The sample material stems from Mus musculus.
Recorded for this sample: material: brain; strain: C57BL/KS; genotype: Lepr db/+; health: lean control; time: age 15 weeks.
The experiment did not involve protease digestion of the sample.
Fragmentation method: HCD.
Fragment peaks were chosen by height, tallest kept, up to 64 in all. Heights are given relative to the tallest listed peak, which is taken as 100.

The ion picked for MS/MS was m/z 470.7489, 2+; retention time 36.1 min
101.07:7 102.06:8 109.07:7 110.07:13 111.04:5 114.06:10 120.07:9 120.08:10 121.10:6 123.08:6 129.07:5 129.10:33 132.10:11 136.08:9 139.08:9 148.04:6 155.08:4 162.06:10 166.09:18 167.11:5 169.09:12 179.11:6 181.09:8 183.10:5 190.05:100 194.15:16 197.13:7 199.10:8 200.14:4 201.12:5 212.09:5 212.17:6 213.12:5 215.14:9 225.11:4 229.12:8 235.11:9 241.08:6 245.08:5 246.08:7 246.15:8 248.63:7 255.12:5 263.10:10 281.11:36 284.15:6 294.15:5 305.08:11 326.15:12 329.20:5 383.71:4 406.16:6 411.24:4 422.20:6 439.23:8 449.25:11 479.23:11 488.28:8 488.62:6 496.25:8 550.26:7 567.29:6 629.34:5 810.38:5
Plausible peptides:
1. PGGNLGAQNL (90%)
PTMs: none | Calculated mass: 939.4774 Da | Precursor error: +6.2 ppm | Matched intensity: 16% | Cleavages seen: 7 of 9 | Residues the ladder does not order: P1-G2, G3-N4
Fragment assignments: 132.10: y1, 246.15: y2, 155.08: b2, 326.15: b4, 439.23: b5, 496.25: b6, 567.29: b7, 229.12: y2-NH3, 422.20: b5-NH3, 479.23: b6-NH3, 550.26: b7-NH3, 411.24: a5, 101.07: Imm-Q